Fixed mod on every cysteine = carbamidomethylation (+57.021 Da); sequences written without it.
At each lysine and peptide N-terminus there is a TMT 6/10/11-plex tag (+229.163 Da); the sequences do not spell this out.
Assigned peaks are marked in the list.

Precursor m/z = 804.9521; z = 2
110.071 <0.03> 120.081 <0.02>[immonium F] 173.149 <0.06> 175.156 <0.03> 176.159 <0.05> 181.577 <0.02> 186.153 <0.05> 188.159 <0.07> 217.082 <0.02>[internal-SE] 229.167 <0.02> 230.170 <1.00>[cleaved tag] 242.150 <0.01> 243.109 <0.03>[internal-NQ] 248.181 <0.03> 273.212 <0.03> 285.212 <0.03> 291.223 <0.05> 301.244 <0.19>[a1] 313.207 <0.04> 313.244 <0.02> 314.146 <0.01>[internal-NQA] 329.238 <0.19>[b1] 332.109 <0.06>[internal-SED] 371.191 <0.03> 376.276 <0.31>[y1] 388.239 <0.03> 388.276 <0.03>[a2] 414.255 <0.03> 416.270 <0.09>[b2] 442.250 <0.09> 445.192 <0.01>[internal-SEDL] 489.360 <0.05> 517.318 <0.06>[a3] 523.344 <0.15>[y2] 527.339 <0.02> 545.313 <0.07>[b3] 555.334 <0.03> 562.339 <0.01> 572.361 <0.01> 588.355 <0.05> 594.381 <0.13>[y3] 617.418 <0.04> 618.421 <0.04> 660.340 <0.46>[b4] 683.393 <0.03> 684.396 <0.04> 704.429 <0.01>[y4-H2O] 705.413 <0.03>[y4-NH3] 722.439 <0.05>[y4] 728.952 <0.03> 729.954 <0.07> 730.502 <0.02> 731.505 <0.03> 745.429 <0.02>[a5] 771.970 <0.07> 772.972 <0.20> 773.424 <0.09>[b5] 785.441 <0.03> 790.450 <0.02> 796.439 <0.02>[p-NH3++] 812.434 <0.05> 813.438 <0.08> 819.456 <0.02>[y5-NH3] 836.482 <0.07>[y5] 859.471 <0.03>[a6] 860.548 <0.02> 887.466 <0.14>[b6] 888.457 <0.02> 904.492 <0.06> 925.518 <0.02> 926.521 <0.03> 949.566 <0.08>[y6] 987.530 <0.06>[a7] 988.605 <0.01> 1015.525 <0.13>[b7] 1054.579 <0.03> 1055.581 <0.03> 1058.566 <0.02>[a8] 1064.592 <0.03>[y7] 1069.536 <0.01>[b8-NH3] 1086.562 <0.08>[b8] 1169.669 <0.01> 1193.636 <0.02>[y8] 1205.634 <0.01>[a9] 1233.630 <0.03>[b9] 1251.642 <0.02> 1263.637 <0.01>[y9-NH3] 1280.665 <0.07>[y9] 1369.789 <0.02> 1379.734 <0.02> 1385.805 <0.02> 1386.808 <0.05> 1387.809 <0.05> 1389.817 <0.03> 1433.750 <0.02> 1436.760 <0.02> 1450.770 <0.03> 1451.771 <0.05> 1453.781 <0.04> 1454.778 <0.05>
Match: VSEDLNQAFK
Match confidence: very high
Precursor mass error: -1.8 ppm; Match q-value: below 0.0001; Organism: Mus musculus

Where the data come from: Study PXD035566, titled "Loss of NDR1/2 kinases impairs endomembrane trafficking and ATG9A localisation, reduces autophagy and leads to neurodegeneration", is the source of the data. In terms of species, the sample is from Mus musculus. Experimental condition: strain: C57BL/6J background; material: hippocampus; time: postnatal day 20; extract: total proteome (phospho-enrichment flow-through), high-pH reversed-phase fraction; tmt mix: 5 control and 5 Ndr1/2 double knockout hippocampi; fraction: high-pH fraction 4. Enzyme: trypsin. Spectra were recorded on Orbitrap Eclipse using HCD fragmentation.